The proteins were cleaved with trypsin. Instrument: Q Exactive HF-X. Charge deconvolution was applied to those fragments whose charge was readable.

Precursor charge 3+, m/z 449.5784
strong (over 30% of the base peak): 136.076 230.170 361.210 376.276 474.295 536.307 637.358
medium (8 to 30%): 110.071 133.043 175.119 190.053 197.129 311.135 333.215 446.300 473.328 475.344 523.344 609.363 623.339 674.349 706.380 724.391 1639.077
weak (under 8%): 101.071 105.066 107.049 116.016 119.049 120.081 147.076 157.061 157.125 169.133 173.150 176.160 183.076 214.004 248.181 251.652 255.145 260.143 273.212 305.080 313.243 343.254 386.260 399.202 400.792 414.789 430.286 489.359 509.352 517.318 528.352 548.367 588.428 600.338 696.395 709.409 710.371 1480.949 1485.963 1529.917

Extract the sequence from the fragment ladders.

Precursor (3+) at m/z 449.5784: neutral mass 1345.713 Da.

y series (read from the C-terminus; start 19.018, water plus a proton):
y1 376.276: +357.258 = K(+229.16)
y2 536.307: +160.031 = C(+57.02)
y3 623.339: +87.032 = S
y4 710.371: +87.032 = S
Mass difference, last y ion to MH+: 636.35 = a stretch of undetermined residues

Start at 1.007 (a proton) and follow the b series from the N-terminus:
b1 361.210: +360.203 = M with the terminal +229.16
b2 474.295: +113.085 = L/I
b3 637.358: +163.063 = Y
b4 724.391: +87.033 = S
What is left from the last b ion to MH+ less water: 604.32 = a stretch of undetermined residues

The matching sequence is (tmt)-MLYSSC(cam)K(tmt), which has a calculated mass of 1345.714 Da. The masses do not tell L from I, so that choice is not read from the ladders.

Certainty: 0.99
Ions assigned: y1 (376.276) | b2 (474.295) | Y immonium (136.076) | b1 (361.210) | cleaved tag (230.170) | y2 (536.307) | b3 (637.358) | y3 (623.339) | a2 (446.300) | b4-H2O (706.380) | a1 (333.215) | C(cam) immonium (133.043) | a3 (609.363) | b4 (724.391) | y4 (710.371) | y2-NH3^2 (260.143) | a4 (696.395)